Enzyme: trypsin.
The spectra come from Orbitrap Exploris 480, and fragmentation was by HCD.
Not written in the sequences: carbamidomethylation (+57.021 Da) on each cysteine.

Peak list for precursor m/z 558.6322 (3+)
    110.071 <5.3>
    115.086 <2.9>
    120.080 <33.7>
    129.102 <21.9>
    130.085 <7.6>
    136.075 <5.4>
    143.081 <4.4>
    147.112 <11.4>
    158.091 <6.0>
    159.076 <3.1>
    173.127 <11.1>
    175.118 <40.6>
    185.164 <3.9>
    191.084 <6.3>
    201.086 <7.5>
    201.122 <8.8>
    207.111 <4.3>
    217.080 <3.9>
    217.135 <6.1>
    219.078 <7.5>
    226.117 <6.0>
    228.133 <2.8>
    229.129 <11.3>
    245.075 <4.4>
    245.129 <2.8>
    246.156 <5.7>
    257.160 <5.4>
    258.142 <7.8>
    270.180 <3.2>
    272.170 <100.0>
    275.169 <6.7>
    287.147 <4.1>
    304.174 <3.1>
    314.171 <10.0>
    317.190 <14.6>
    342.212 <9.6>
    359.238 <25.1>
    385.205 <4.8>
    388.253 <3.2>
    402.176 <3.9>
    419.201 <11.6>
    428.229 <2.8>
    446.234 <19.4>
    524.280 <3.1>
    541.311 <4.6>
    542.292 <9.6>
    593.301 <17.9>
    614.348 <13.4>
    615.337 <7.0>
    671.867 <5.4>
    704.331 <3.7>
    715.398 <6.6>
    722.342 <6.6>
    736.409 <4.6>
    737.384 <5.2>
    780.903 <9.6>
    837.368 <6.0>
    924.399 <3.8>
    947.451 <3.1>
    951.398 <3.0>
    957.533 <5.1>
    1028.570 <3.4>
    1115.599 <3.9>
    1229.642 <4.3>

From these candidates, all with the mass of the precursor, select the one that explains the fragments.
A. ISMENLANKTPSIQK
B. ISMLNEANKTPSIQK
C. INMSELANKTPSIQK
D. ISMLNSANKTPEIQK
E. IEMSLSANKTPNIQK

Option D. Matched b and y ions stand at 7 for A, 10 for B, 5 for C, 13 for D and 4 for E.

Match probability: 99%
Labelled peaks:
* 129.102 = y1-H2O
* 130.085 = y1-NH3
* 147.112 = y1
* 173.127 = a2
* 201.122 = b2
* 257.160 = y2-H2O
* 258.142 = y2-NH3
* 275.169 = y2
* 388.253 = y3
* 614.348 = y5
* 671.867 = y12++
* 715.398 = y6
* 737.384 = y13++
* 780.903 = y14++
* 957.533 = y8
* 1028.570 = y9
* 1115.599 = y10
* 1229.642 = y11
Likely also present: DKFQETSDEFEAAR [z=3] - y1 175.118, y2 246.156, y3 317.190, y4 446.234, y5 593.301, y6 722.342, y7 837.368, y8 924.399, b8 951.398